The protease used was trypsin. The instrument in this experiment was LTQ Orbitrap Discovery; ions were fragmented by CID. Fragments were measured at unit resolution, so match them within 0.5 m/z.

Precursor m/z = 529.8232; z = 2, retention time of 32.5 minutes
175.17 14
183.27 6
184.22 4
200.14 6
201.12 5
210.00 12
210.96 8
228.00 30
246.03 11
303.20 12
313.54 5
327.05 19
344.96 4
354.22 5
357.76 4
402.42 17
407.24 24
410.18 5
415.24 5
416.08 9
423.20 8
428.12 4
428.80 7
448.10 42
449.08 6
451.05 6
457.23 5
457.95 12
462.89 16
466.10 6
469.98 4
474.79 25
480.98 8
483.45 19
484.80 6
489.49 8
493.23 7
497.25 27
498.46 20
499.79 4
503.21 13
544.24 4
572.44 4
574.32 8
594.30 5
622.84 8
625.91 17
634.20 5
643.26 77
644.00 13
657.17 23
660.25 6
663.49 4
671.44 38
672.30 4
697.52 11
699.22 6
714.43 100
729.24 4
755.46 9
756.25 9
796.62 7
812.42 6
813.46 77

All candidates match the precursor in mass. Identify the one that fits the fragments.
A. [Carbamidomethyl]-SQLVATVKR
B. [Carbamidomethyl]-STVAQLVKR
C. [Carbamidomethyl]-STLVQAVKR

Option: B; peptide: [Carbamidomethyl]-STVAQLVKR.

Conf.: highly likely, 90%
Annotated peaks:
- y(6), 714.43
- y(5), 643.26
- y(7), 813.46
- b(2)-H2O, 228.00
- y(7)²⁺, 407.24
- b(6), 657.17
- b(3)-H2O, 327.05
- y(3), 402.42
- y(1), 175.17
- y(8)²⁺, 457.95
- y(2), 303.20
- b(2), 246.03
- b(4), 416.08
- b(5), 544.24